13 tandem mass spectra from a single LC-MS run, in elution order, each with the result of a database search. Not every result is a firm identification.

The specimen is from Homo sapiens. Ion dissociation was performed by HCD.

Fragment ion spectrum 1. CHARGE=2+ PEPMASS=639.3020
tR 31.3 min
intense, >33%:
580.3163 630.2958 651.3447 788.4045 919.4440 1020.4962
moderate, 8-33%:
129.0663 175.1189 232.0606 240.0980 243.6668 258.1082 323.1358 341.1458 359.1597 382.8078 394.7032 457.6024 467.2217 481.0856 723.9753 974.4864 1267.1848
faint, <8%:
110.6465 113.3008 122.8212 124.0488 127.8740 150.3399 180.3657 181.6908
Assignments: y1 (175.1189), b2-18 (240.0980), b2 (258.1082), b3-18 (341.1458), b3 (359.1597), y6^2+ (394.7032), y3 (467.2217), y4 (580.3163), parent-18^2+ (630.2958), y5 (651.3447), y6 (788.4045), y7 (919.4440), y8 (1020.4962)
Sequences that fit:
#1 EQTMHAIYER (confidence 99%)
Elemental formula: C54H84N16O18S
Intensity explained: 74%
Bond coverage: 7 of 9
Protein match: Malonyl-CoA-acyl carrier protein transacylase, mitochondrial (MCAT, Q8IVS2)
Observed mass: 1276.589 Da

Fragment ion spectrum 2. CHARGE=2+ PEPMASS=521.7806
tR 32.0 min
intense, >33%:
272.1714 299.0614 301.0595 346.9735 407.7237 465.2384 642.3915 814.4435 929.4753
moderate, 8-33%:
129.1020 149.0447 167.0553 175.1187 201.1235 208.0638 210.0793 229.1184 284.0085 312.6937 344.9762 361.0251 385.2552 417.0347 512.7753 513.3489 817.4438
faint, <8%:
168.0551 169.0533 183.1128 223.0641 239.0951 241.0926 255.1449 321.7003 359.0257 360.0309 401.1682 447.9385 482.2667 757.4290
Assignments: y1 (175.1187), a2 (201.1235), b2 (229.1184), y2-17 (255.1449), y2 (272.1714), y5-18^2+ (312.6937), y5^2+ (321.7003), y3 (385.2552), b4 (401.1682), y7^2+ (407.7237), y8^2+ (465.2384), parent-18^2+ (512.7753), y4 (513.3489), y5 (642.3915), y6 (757.4290), y7 (814.4435), y8 (929.4753)
Sequences that fit:
#1 LDGDEKLPR (confidence 99%)
Elemental formula: C44H75N13O16
Intensity explained: 51%
Bond coverage: 8 of 8
Protein match: Killer cell lectin-like receptor subfamily G member 2 (KLRG2, A4D1S0)
Observed mass: 1041.547 Da

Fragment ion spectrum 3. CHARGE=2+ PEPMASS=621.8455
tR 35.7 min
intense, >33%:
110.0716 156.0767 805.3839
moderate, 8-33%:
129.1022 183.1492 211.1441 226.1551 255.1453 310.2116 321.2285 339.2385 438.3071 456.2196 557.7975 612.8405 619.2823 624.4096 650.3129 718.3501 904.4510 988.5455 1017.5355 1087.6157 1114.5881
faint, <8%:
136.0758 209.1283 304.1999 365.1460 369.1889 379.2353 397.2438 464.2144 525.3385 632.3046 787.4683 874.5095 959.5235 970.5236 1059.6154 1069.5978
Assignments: immonium H (110.0716), immonium Y (136.0758), y1 (156.0767), internal-PL-28 (183.1492), b2-17 (209.1283), internal-PL (211.1441), b2 (226.1551), y2 (255.1453), internal-PLV (310.2116), b3-18 (321.2285), b3 (339.2385), internal-YSN (365.1460), y3 (369.1889), internal-PLVS (397.2438), b4 (438.3071), y4 (456.2196), internal-VYSN (464.2144), b5 (525.3385), y10^2+ (557.7975), parent-18^2+ (612.8405), y5 (619.2823), b6 (624.4096), y6 (718.3501), b7 (787.4683), y7 (805.3839), b8 (874.5095), y8 (904.4510), b9 (988.5455), y9 (1017.5355), a10 (1059.6154), b10-18 (1069.5978), b10 (1087.6157), y10 (1114.5881)
Sequences that fit:
#1 KPLVSVYSNVH (confidence 99%)
Elemental formula: C57H91N15O16
Intensity explained: 92%
Bond coverage: 10 of 10
Protein match: Malonyl-CoA-acyl carrier protein transacylase, mitochondrial (MCAT, Q8IVS2)
Observed mass: 1241.676 Da

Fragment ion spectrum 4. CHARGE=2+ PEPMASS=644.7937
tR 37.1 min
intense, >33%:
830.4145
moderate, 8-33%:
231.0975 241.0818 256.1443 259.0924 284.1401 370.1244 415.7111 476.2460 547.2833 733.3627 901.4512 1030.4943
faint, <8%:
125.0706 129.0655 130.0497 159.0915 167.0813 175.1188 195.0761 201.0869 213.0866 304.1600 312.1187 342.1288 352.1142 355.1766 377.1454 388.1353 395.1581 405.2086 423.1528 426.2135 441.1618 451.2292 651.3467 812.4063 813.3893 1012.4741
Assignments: immonium W (159.0915), y1 (175.1188), internal-EA (201.0869), a2 (231.0975), b2-18 (241.0818), internal-PW-28 (256.1443), b2 (259.0924), internal-PW (284.1401), y2 (304.1600), internal-APW (355.1766), b3-18 (370.1244), b3 (388.1353), y3 (405.2086), y7^2+ (415.7111), internal-APWA (426.2135), b4-18 (441.1618), y8^2+ (451.2292), y4 (476.2460), y5 (547.2833), y6 (733.3627), y7-18 (812.4063), y7-17 (813.3893), y7 (830.4145), y8 (901.4512), y9-18 (1012.4741), y9 (1030.4943)
Sequences that fit:
#1 EEEAPWAATER (confidence 99%)
Elemental formula: C55H81N15O21
Intensity explained: 90%
Bond coverage: 9 of 10
Protein match: Malonyl-CoA-acyl carrier protein transacylase, mitochondrial (MCAT, Q8IVS2)
Observed mass: 1287.573 Da

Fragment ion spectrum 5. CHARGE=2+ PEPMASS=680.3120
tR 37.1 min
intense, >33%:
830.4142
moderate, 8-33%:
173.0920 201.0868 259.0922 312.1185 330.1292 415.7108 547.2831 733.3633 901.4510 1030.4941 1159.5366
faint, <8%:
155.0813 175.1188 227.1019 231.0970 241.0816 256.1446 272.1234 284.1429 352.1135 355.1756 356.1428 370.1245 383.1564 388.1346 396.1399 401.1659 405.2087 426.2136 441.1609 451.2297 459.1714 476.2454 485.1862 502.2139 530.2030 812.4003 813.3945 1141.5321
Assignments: a2 (173.0920), y1 (175.1188), b2 (201.0868), internal-TE (231.0970), internal-EE-18 (241.0816), internal-EE (259.0922), b3-18 (312.1185), b3 (330.1292), internal-APW (355.1756), internal-EEE-18 (370.1245), internal-EEE (388.1346), y3 (405.2087), y7^2+ (415.7108), internal-APWA (426.2136), b4-18 (441.1609), y8^2+ (451.2297), b4 (459.1714), y4 (476.2454), a5 (502.2139), b5 (530.2030), y5 (547.2831), y6 (733.3633), y7-18 (812.4003), y7-17 (813.3945), y7 (830.4142), y8 (901.4510), y9 (1030.4941), y10-18 (1141.5321), y10 (1159.5366)
Sequences that fit:
#1 AEEEAPWAATER (confidence 99%)
Elemental formula: C58H86N16O22
Intensity explained: 93%
Bond coverage: 9 of 11
Protein match: Malonyl-CoA-acyl carrier protein transacylase, mitochondrial (MCAT, Q8IVS2)
Observed mass: 1358.609 Da

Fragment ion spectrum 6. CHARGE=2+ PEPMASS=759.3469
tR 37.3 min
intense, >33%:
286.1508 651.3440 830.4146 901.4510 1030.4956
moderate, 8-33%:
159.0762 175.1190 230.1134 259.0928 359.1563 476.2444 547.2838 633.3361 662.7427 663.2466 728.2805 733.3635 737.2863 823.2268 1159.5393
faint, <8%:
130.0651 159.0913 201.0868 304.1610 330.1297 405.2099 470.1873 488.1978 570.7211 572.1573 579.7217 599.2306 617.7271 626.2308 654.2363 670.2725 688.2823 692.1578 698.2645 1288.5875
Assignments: b2 (159.0762), immonium W (159.0913), y1 (175.1190), internal-AE (201.0868), b3 (230.1134), internal-EE (259.0928), y2-18 (286.1508), y2 (304.1610), internal-AEE (330.1297), b4 (359.1563), y3 (405.2099), b5-18 (470.1873), y4 (476.2444), b5 (488.1978), y5 (547.2838), b6-18 (599.2306), b7-18 (670.2725), b7 (688.2823), y6 (733.3635), y7 (830.4146), y8 (901.4510), y9 (1030.4956), y10 (1159.5393), y11 (1288.5875)
Sequences that fit:
#1 TGAEEEAPWAATER (confidence 99%)
Elemental formula: C64H96N18O25
Intensity explained: 71%
Bond coverage: 12 of 13
Protein match: Malonyl-CoA-acyl carrier protein transacylase, mitochondrial (MCAT, Q8IVS2)
Observed mass: 1516.679 Da

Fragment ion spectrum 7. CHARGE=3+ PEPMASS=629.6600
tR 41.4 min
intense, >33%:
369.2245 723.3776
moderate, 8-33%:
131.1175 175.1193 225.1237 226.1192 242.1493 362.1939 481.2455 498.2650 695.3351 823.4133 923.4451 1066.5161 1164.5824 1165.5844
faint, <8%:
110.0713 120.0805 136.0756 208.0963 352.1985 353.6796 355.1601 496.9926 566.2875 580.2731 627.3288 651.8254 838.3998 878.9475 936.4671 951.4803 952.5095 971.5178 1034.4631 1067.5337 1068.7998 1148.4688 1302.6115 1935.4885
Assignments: immonium H (110.0713), y1 (175.1193), b2-17 (225.1237), internal-PQ (226.1192), b2 (242.1493), y3-17 (352.1985), y6-17^2+ (353.6796), internal-PQE (355.1601), y6^2+ (362.1939), y3 (369.2245), y4-17 (481.2455), y4 (498.2650), y11^2+ (651.8254), y6 (723.3776), y14^2+ (823.4133), y7 (838.3998), b8 (936.4671), y8 (951.4803), y9 (1066.5161), b10 (1164.5824), y10 (1165.5844)
Sequences that fit:
#1 LQTLEHVDLDPQEPPR (confidence 99%)
Elemental formula: C82H131N23O28
Intensity explained: 75%
Bond coverage: 10 of 15
Protein match: Malonyl-CoA-acyl carrier protein transacylase, mitochondrial (MCAT, Q8IVS2)
Observed mass: 1885.958 Da

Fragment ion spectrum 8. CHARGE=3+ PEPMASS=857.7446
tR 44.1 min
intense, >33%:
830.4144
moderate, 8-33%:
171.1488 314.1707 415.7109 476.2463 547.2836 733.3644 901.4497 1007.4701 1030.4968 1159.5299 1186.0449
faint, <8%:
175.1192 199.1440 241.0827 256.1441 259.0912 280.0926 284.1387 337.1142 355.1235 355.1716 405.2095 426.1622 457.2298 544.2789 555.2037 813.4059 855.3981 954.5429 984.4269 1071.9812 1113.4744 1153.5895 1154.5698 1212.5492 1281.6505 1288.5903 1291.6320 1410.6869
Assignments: y1 (175.1192), internal-EE-18 (241.0827), internal-PW-28 (256.1441), internal-EE (259.0912), internal-PW (284.1387), internal-AEL (314.1707), y3 (405.2095), y7^2+ (415.7109), y4 (476.2463), y5 (547.2836), y6 (733.3644), y7 (830.4144), y8 (901.4497), y9 (1030.4968), y10 (1159.5299), y11 (1288.5903)
Sequences that fit:
#1 Q[+0.9840]GVAELLRDATGAEEEAPWAATER (confidence 60%)
#2 QGVAELLRDATGAEEEAPWAATER as its M+1 isotope (confidence 30%)
Protein match: Malonyl-CoA-acyl carrier protein transacylase, mitochondrial (MCAT, Q8IVS2)
Observed mass: 2570.212 Da

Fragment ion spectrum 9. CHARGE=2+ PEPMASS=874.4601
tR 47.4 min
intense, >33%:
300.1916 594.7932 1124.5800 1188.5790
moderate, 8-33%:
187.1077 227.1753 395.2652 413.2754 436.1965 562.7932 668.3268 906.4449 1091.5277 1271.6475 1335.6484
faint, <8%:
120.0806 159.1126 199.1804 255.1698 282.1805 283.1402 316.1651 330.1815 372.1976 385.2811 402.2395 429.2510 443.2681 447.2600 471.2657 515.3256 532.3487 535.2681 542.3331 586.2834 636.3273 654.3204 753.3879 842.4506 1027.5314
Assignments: immonium F (120.0806), a2 (159.1126), b2 (187.1077), internal-LL-28 (199.1804), internal-LL (227.1753), b3-18 (282.1805), internal-PGQ (283.1402), b3 (300.1916), y4-64 (372.1976), a4 (385.2811), b4-18 (395.2652), b4 (413.2754), y4 (436.1965), y5-64 (471.2657), y5 (535.2681), b5-18 (542.3331), y12-64^2+ (562.7932), y12-17^2+ (586.2834), y12^2+ (594.7932), y13-64^2+ (636.3273), y13^2+ (668.3268), y9-64 (842.4506), y9 (906.4449), y11-64 (1027.5314), y11 (1091.5277), y12-64 (1124.5800), y12 (1188.5790), y13-64 (1271.6475), y13 (1335.6484)
Sequences that fit:
#1 SVLLFPGQGSQVVGM[+15.9949]GR (confidence 99%)
Elemental formula: C76H126N22O23S
Intensity explained: 90%
Bond coverage: 8 of 16
Protein match: Malonyl-CoA-acyl carrier protein transacylase, mitochondrial (MCAT, Q8IVS2)
Observed mass: 1746.906 Da

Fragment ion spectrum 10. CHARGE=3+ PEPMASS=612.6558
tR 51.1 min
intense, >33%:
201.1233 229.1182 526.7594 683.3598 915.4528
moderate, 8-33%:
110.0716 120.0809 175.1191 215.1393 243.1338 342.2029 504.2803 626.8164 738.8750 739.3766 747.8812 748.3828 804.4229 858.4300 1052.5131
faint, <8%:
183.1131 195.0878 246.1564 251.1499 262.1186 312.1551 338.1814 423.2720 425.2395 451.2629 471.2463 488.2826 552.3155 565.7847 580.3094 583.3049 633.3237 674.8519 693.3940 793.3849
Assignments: immonium H (110.0716), y1 (175.1191), internal-HG (195.0878), a2 (201.1233), internal-TL (215.1393), b2 (229.1182), internal-LE (243.1338), internal-LH (251.1499), internal-SLH (338.1814), b3 (342.2029), internal-LSLH (451.2629), b4 (471.2463), y4 (504.2803), y9^2+ (526.7594), y10^2+ (583.3049), y11^2+ (626.8164), y5 (633.3237), y12-17^2+ (674.8519), y12^2+ (683.3598), y13-18^2+ (738.8750), y13-18^2+ isotope (739.3766), y13^2+ (747.8812), y13^2+ isotope (748.3828), y14^2+ (804.4229), y7 (858.4300), y8 (915.4528), y9 (1052.5131)
Sequences that fit:
#1 DLLELSLHGPQETLDR (confidence 99%)
Elemental formula: C79H130N22O28
Intensity explained: 89%
Bond coverage: 11 of 15
Protein match: Malonyl-CoA-acyl carrier protein transacylase, mitochondrial (MCAT, Q8IVS2)
Observed mass: 1834.946 Da

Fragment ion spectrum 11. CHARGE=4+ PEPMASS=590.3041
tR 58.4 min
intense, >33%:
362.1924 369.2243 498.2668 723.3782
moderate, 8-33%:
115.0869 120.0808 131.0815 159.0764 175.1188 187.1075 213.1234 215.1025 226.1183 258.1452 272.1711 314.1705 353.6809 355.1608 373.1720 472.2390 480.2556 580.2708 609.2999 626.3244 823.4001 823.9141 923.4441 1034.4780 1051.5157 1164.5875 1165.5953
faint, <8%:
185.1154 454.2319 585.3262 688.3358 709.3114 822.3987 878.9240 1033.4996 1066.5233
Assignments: a2 (131.0815), b2 (159.0764), y1 (175.1188), y3^2+ (185.1154), internal-VD-28 (187.1075), internal-VD (215.1025), internal-PQ (226.1183), b3 (258.1452), y2 (272.1711), internal-VDV (314.1705), y6-17^2+ (353.6809), b4-18 (355.1608), y6^2+ (362.1924), y3 (369.2243), b4 (373.1720), b5-18 (454.2319), b5 (472.2390), y4-18 (480.2556), y4 (498.2668), b6 (585.3262), y5-17 (609.2999), y5 (626.3244), y6 (723.3782), y15-17^2+ (878.9240), y9 (1066.5233), y10 (1165.5953)
Sequences that fit:
#1 SAVDVLQTLEHVDLDPQEPPR (confidence 99%)
Elemental formula: C102H164N28O36
Intensity explained: 79%
Bond coverage: 13 of 20
Protein match: Malonyl-CoA-acyl carrier protein transacylase, mitochondrial (MCAT, Q8IVS2)
Observed mass: 2357.187 Da

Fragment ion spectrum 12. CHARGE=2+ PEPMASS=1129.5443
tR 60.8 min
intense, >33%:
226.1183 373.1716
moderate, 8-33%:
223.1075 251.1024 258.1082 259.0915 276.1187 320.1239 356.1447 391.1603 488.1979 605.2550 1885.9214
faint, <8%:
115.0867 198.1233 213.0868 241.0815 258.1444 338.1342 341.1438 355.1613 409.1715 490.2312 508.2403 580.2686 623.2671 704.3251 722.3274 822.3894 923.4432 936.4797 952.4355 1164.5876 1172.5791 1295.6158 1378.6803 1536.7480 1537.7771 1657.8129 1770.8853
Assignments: internal-PQ-28 (198.1233), internal-DP (213.0868), a2 (223.1075), internal-PQ (226.1183), b2 (251.1024), y2-18 (258.1082), internal-SAV (258.1444), y2-17 (259.0915), y2 (276.1187), b3-18 (320.1239), b3 (338.1342), internal-DPQ (341.1438), y3-18 (355.1613), y3-17 (356.1447), y3 (373.1716), b4-18 (391.1603), b4 (409.1715), y4 (488.1979), b5-18 (490.2312), b5 (508.2403), b6-18 (605.2550), b6 (623.2671), b7-18 (704.3251), y8 (952.4355), y11 (1295.6158), y13 (1536.7480), b15 (1657.8129), b16 (1770.8853), b17 (1885.9214)
Sequences that fit:
#1 SYSAVDVLQTLEHVDLDPQE (confidence 99%)
Elemental formula: C98H152N24O37
Intensity explained: 88%
Bond coverage: 12 of 19
Protein match: Malonyl-CoA-acyl carrier protein transacylase, mitochondrial (MCAT, Q8IVS2)
Observed mass: 2257.074 Da

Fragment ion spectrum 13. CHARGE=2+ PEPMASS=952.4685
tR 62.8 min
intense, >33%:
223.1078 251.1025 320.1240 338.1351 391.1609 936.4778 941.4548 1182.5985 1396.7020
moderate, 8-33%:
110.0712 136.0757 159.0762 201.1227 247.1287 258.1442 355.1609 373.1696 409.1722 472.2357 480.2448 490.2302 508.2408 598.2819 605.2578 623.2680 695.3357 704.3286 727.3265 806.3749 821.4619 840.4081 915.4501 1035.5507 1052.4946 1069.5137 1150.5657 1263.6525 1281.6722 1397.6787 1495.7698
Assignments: immonium H (110.0712), immonium Y (136.0757), internal-SA (159.0762), a2 (223.1078), y2 (247.1287), b2 (251.1025), internal-SAV (258.1442), b3-18 (320.1240), b3 (338.1351), internal-SAVD (373.1696), b4-18 (391.1609), b4 (409.1722), a5 (480.2448), b5-18 (490.2302), b5 (508.2408), y5 (598.2819), b6-18 (605.2578), b6 (623.2680), b7-18 (704.3286), y6 (727.3265), y7 (840.4081), y8 (941.4548), y9-17 (1052.4946), y9 (1069.5137), y10 (1182.5985), y11-18 (1263.6525), y11 (1281.6722), y12 (1396.7020), y13 (1495.7698)
Sequences that fit:
#1 SYSAVDVLQTLEHVDLD (confidence 99%)
Elemental formula: C83H130N20O31
Intensity explained: 81%
Bond coverage: 12 of 16
Protein match: Malonyl-CoA-acyl carrier protein transacylase, mitochondrial (MCAT, Q8IVS2)
Observed mass: 1902.922 Da